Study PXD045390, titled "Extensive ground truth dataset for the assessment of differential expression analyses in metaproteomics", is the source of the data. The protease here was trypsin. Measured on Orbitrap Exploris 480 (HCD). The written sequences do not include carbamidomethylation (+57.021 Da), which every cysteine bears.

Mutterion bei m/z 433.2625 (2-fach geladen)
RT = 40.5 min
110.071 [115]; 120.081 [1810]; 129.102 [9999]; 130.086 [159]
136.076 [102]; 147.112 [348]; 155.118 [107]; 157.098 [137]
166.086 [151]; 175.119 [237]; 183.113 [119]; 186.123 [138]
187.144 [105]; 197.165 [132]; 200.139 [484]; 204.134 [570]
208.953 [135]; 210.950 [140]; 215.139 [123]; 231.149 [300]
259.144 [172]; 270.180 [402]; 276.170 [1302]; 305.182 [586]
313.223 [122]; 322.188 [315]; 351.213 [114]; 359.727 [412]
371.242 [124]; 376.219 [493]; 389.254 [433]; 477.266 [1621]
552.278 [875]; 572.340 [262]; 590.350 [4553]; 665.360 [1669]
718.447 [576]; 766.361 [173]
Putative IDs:
- FKITATGK, very strong, 99%
Modifications: none
Chemical formula: C40H68N10O11
Explained intensity: 81%
Backbone bonds with an ion: 7 of 7
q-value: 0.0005
Precursor neutral mass: 864.510 Da
Ion assignments: 120.08: Imm-F, 129.10: y1-H2O+, 130.09: y1-NH3+, 147.11: y1+, 186.12: y2-H2O+, 187.14: int. IT-CO, 204.13: y2+, 215.14: int. IT, 259.14: b2-NH3+, 276.17: b2+, 305.18: y3+, 351.21: y7-NH3++, 359.73: y7++, 371.24: b3-H2O+, 376.22: y4+, 389.25: b3+, 477.27: y5+, 572.34: y6-H2O+, 590.35: y6+, 718.45: y7+